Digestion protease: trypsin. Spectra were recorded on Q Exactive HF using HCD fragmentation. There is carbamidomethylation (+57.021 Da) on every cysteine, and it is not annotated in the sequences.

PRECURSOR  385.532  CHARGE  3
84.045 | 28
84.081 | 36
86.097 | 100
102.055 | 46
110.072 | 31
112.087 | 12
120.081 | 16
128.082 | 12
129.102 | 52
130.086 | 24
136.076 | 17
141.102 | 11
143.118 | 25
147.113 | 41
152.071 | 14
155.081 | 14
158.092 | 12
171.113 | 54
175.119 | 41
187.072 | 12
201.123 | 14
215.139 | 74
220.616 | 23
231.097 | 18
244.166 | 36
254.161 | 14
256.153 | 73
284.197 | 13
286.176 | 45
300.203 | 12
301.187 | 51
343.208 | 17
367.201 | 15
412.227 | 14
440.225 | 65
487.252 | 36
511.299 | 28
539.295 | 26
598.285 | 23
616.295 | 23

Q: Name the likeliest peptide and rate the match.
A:
  PREGVEGEGPK (99%)

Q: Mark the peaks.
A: 440.225 [b4], 129.102 [y1-18], 301.187 [y3], 102.055 [imm(E)], 147.113 [y1], 244.166 [y2], 84.081 [imm(K-17)], 487.252 [y5], 84.045 [imm(E-18)], 511.299 [a5], 539.295 [b5], 130.086 [y1-17], 220.616 [b4^2], 616.295 [y6], 598.285 [y6-18], 254.161 [b2], 412.227 [a4], 112.087 [imm(R-17)]

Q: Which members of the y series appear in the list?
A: y1, y2, y3, y5 and y6.